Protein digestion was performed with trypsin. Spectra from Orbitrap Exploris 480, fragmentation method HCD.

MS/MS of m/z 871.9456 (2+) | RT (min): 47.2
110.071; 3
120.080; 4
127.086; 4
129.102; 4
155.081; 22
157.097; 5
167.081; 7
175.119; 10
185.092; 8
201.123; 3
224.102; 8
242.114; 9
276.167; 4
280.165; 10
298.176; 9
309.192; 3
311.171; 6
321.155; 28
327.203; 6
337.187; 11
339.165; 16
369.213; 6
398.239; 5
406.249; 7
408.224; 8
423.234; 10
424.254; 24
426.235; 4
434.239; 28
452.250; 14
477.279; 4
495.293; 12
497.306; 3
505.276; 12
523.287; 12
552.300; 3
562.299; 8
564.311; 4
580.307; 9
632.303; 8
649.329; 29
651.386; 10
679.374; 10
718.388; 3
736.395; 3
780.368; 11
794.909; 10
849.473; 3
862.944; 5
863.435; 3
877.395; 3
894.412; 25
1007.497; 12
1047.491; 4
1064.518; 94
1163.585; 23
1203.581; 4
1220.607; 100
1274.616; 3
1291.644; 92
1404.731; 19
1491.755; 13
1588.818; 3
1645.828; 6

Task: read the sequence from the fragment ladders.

At charge 2+, a precursor m/z of 871.9456 gives a neutral mass of 1741.877 Da.

For the y series, read from the C-terminus and start from water plus a proton (19.018):
y1 175.119: +156.101 = R
y2 276.167: +101.048 = T
y3 423.234: +147.067 = F
y5 649.329: +226.095 = a gap (could be E + P, in either order)
y6 780.368: +131.039 = M
y7 894.412: +114.044 = N
y8 1007.497: +113.085 = L/I
y9 1064.518: +57.021 = G
y10 1163.585: +99.067 = V
y11 1220.607: +57.022 = G
y12 1291.644: +71.037 = A
y13 1404.731: +113.087 = L/I
y14 1491.755: +87.024 = S
y15 1588.818: +97.063 = P
y16 1645.828: +57.010 = G
End of the y ladder to MH+: 97.06 = P

The b series is read from the N-terminus and starts from a proton (1.007):
b2 155.081: +154.074 = a gap (could be G + P, in either order)
b4 339.165: +184.084 = a gap (could be P + S, in either order)
b5 452.250: +113.085 = L/I
b6 523.287: +71.037 = A
b7 580.307: +57.020 = G
b8 679.374: +99.067 = V
b9 736.395: +57.021 = G
b10 849.473: +113.078 = L/I

These singly charged ions give only part of the sequence: PGPSLAGVGLNM[226.095 Da]FTR. I and L are not distinguished.

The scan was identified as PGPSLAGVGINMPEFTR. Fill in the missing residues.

226.095: PE, 226.095 by calculation
Peptide mass: 1741.882 Da (calculated).

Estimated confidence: 99%
Fragment ions: 175.119 is y1; 276.167 is y2; 423.234 is y3; 649.329 is y5; 780.368 is y6; 894.412 is y7; 1007.497 is y8; 1064.518 is y9; 1163.585 is y10; 1220.607 is y11; 1291.644 is y12; 1404.731 is y13; 1491.755 is y14; 1588.818 is y15; 794.909 is y15++; 1645.828 is y16; 155.081 is b2; 339.165 is b4; 452.250 is b5; 523.287 is b6; 580.307 is b7; 679.374 is b8; 736.395 is b9; 849.473 is b10; 632.303 is y5-NH3; 1047.491 is y9-NH3; 1203.581 is y11-NH3; 1274.616 is y12-NH3; 321.155 is b4-H2O; 434.239 is b5-H2O; 505.276 is b6-H2O; 562.299 is b7-H2O; 718.388 is b9-H2O; 127.086 is a2; 311.171 is a4; 424.254 is a5; 495.293 is a6; 651.386 is a8; 862.944 is precursor-H2O++; 863.435 is precursor-NH3++; 129.102 is int GV-CO; 157.097 is int GV; 167.081 is int PS-H2O; 185.092 is int PS; 201.123 is int SL; 224.102 is int GPS-H2O; 242.114 is int GPS; 280.165 is int PSL-H2O; 298.176 is int PSL; 327.203 is int GVGI; 369.213 is int PSLA; 426.235 is int PSLAG; 120.080 is imm(F)